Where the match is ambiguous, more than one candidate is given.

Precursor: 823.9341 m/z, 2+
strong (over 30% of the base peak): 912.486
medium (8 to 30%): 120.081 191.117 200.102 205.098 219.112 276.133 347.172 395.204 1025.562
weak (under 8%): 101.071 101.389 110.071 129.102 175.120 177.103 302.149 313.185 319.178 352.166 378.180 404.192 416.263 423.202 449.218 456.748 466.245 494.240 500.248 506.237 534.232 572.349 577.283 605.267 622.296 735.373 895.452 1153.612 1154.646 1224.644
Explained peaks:
* 101.07 = immonium Q
* 120.08 = immonium F
* 175.12 = y1
* 177.10 = internal FG-CO
* 191.12 = a2
* 200.10 = internal AQ
* 205.10 = internal FG
* 219.11 = b2
* 276.13 = b3
* 313.19 = internal AQI
* 347.17 = internal FAQ
* 352.17 = internal FGF
* 395.20 = a4
* 404.19 = internal GFAQ
* 416.26 = y4
* 423.20 = b4
* 456.75 = y9^2
* 466.25 = a5
* 494.24 = b5
* 572.35 = y6
* 605.27 = b6-NH3
* 622.30 = b6
* 735.37 = b7
* 895.45 = y9-NH3
* 912.49 = y9
* 1025.56 = y10
* 1153.61 = y11
ID: AFGFAQIPNEGVGLAR
Estimated confidence: very strong, 99%
Lower-ranked matches: none close
Modified residues: none
Elemental formula: C75H115N21O21
Monoisotopic mass: 1645.8576 Da
Intensity explained: 85%
Bond coverage: 9 of 15
Residues whose order the peaks leave open: A1-F2, P8-E10, G11-V12, G13-A15

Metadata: Protein cleavage by trypsin. Setup: Q Exactive, HCD.